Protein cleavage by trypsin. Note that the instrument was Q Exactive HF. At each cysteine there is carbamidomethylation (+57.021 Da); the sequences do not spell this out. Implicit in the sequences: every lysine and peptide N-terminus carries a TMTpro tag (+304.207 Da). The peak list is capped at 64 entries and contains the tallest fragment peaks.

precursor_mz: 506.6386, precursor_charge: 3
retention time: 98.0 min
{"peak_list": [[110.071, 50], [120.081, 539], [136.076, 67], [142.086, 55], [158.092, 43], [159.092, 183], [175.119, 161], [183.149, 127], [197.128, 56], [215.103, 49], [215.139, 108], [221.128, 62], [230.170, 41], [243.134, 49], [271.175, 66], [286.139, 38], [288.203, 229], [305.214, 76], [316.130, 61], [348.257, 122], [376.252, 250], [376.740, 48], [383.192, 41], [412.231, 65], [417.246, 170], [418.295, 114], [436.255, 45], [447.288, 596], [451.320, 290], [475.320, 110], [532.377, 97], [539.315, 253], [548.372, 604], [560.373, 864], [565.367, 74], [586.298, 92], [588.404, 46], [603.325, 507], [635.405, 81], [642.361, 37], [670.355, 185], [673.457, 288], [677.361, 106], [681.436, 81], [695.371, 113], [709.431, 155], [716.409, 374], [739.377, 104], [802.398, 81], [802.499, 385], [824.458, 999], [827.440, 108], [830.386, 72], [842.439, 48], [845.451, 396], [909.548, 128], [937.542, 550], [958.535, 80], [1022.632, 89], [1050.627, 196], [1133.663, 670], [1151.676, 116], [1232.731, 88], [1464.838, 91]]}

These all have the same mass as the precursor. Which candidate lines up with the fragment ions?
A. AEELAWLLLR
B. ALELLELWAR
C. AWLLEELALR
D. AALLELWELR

Candidate D. The b and y ion matches total 3 for A, 2 for B, 3 for C and 12 for D.

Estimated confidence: 99%
Fragment matches: 158.092 is y1-NH3; 159.092 is immonium W; 175.119 is y1; 215.139 is internal LE-CO; 243.134 is internal LE; 271.175 is y2-NH3; 288.203 is y2; 305.214 is tag ion; 316.130 is internal WE; 348.257 is a1; 376.252 is b1; 417.246 is y3; 447.288 is b2; 532.377 is a3; 560.373 is b3; 586.298 is y4-NH3; 603.325 is y4; 673.457 is b4; 716.409 is y5; 802.499 is b5; 827.440 is y6-H2O; 845.451 is y6; 958.535 is y7